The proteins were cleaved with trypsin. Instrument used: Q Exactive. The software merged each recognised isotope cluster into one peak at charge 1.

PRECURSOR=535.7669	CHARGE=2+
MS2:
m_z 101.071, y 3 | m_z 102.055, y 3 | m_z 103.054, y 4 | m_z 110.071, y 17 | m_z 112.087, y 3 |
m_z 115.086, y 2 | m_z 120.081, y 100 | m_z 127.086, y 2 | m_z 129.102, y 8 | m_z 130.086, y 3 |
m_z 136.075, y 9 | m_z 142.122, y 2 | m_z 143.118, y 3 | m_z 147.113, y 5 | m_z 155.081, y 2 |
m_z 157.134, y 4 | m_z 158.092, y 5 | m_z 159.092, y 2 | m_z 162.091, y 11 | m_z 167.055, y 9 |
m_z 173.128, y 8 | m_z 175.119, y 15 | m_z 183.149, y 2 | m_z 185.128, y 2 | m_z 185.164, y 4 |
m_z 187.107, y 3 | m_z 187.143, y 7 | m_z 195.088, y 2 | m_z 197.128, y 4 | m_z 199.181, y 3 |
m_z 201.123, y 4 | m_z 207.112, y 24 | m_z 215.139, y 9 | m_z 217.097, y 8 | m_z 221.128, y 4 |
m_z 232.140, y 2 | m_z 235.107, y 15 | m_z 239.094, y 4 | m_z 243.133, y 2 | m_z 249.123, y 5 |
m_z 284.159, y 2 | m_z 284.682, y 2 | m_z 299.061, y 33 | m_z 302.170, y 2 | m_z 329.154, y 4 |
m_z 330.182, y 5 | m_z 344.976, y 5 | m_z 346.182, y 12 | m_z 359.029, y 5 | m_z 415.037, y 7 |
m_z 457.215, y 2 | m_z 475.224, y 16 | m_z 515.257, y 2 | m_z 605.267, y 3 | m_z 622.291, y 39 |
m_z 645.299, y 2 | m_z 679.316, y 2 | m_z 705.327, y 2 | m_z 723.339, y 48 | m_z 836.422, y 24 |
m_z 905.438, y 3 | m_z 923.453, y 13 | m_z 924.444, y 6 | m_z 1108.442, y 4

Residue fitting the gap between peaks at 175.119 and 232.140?
The interval measures 57.021 and matches glycine (G), residue mass 57.021.

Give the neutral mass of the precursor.
That works out to 1069.519 Da: (m/z − 1.00728) × 2.

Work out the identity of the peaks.
imm. E 102.055 | imm. R-NH3 112.087 | imm. F 120.081 | y1-NH3 158.092 | internal-SL-CO 173.128 | y1 175.119 | internal-LT-CO 187.143 | internal-LT-H2O 197.128 | internal-SL 201.123 | a2 207.112 | internal-LT 215.139 | b2-H2O 217.097 | internal-TF-CO 221.128 | y2 232.140 | b2 235.107 | internal-TF 249.123 | internal-SLT-H2O 284.159 | internal-SLT 302.170 | y3-NH3 329.154 | b3-H2O 330.182 | y3 346.182 | y4-H2O 457.215 | y4 475.224 | y5-NH3 605.267 | y5 622.291 | y6-H2O 705.327 | y6 723.339 | y7 836.422 | y8-H2O 905.438 | y8 923.453

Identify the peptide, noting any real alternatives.
FSLTFENGR (secure)

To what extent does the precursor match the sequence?
The mass error is 0.0 ppm, as the calculated m/z is 535.7669.